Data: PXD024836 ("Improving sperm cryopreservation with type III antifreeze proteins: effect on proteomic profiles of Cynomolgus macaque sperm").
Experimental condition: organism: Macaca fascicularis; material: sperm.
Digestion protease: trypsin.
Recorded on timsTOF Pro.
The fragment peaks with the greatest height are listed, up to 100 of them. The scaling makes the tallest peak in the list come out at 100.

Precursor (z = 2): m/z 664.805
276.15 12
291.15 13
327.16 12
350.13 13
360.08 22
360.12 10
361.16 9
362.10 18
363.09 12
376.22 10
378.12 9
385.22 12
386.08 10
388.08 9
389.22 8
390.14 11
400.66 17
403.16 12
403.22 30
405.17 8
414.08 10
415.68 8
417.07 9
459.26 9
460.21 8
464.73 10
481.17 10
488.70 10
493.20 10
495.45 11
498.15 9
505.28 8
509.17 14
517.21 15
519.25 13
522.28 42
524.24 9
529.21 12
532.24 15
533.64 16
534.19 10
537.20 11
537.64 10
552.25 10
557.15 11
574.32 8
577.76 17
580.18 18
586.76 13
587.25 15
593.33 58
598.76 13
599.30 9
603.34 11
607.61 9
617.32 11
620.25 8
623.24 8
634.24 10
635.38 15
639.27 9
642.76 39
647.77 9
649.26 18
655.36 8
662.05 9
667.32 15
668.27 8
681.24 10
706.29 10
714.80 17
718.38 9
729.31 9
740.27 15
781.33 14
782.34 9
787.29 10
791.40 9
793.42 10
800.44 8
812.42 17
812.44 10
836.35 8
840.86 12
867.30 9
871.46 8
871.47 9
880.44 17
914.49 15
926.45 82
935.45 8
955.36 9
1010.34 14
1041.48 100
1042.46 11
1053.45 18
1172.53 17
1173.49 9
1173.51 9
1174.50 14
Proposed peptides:
1. GVMDN(+0.98)FAAFVEK [tentative]
Neutral mass: 1327.595 Da
Interpreted peaks: y2+ at 276.15 | int(MDN(+0.98)) at 362.10 | int(AAFV) at 389.22 | b4+ at 403.16 | int(N(+0.98)FAA) at 405.17 | int(MDN(+0.98)F) at 509.17 | y4+ at 522.28 | y10-H2O++ at 577.76 | y10++ at 586.76 | y5+ at 593.33 | y7-H2O+ at 793.42 | y8+ at 926.45 | y9+ at 1041.48 | b10+ at 1053.45 | y10+ at 1172.53